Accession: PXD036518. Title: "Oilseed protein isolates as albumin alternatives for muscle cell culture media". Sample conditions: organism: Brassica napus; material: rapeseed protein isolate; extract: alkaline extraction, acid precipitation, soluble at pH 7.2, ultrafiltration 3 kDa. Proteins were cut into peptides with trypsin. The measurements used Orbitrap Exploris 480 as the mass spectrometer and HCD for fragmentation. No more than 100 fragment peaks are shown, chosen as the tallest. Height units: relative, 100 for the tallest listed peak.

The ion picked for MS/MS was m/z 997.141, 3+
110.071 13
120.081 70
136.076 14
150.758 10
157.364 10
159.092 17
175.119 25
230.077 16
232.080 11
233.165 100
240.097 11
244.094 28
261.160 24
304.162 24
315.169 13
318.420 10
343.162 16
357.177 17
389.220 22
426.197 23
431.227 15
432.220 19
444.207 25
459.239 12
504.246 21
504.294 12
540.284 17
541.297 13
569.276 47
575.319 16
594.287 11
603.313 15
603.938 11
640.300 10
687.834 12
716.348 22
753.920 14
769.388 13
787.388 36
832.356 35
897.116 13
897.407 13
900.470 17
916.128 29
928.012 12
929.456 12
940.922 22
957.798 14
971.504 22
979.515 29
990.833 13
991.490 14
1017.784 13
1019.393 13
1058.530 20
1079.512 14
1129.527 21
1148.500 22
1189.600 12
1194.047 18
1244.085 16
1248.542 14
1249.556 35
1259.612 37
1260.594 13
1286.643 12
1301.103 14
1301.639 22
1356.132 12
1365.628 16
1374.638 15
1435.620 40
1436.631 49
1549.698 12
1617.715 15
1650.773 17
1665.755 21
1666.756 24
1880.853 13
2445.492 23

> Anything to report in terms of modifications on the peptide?
No, none to report.

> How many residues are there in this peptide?
Residue count: 26.

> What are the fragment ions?
175.119 (y1 +R), 304.162 (y2 +E), 432.220 (y3 +Q), 569.276 (y4 +H), 716.348 (y5 +F), 787.388 (y6 +A), 900.470 (y7 +L), 971.504 (y8 +A), 1058.530 (y9 +S), 1259.612 (y11 +SN), 1374.638 (y12 +D), 1665.755 (y15 +SGF), 897.407 (y16^2+ +Q), 1880.853 (y17 +S), 940.922 (y17^2+), 1129.527 (y20^2+ +TYL), 1194.047 (y21^2+ +E), 1301.103 (y23^2+ +DV), 261.160 (b2 +FI), 389.220 (b3 +Q), 504.246 (b4 +D), 603.313 (b5 +V), 233.165 (a2), 575.319 (a5), 244.094 (internal QD), 343.162 (internal QDV), 357.177 (internal IQD), 110.071 (imm. H), 120.081 (imm. F), 136.076 (imm. Y), 1666.756 (y15 isotope)

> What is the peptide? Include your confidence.
FIQDVETYLSQSGFDSNSALAFHQER
Estimated confidence: 0.99

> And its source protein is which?
Prefoldin subunit 3 (HID58_084407, A0ABQ7XJV8, Brassica napus), residues 25 to 50 (not unique: other genes encoding it, 3).

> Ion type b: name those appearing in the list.
b2, b3, b4 and b5.

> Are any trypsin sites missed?
No missed sites.

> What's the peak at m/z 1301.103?
m/z 1301.103 is y23^2+: the last 23 residues (DVETYLSQSGFDSNSALAFHQER), charge 2+.